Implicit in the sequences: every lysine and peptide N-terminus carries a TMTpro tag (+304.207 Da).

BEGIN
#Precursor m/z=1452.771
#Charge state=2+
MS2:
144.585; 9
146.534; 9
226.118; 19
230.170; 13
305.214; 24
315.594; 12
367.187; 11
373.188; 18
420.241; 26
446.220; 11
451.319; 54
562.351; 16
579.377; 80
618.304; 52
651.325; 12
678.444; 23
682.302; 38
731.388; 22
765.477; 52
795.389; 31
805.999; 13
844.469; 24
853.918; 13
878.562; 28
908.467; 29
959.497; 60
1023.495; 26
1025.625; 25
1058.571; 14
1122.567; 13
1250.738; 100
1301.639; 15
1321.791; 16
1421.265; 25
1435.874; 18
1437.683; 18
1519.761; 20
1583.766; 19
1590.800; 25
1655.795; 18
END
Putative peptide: DM[Oxidation]DLIDVNEAFAPQFLSVQK
Confidence: 99%
Modifications: oxidation on M2 | Backbone bonds with an ion: 14 of 19 | Species: Mus musculus | Order not shown by the fragments: M2-D3, N8-F11, P13-Q14
Labelled peaks: internal PQ at 226.118 | whole tag at 305.214 | internal PQF at 373.188 | b1 at 420.241 | y1 at 451.319 | y2-NH3 at 562.351 | y2 at 579.377 | b3-CH4SO at 618.304 | y3 at 678.444 | b3 at 682.302 | b4-CH4SO at 731.388 | y4 at 765.477 | b4 at 795.389 | b5-CH4SO at 844.469 | y5 at 878.562 | b5 at 908.467 | b6-CH4SO at 959.497 | b6 at 1023.495 | y6 at 1025.625 | b7-CH4SO at 1058.571 | b7 at 1122.567 | y8 at 1250.738 | b11-CH4SO at 1519.761 | b11 at 1583.766 | b12-CH4SO at 1590.800

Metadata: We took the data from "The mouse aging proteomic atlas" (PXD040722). Sample species: Mus musculus. Enzyme: trypsin. Recorded on Orbitrap Fusion Lumos.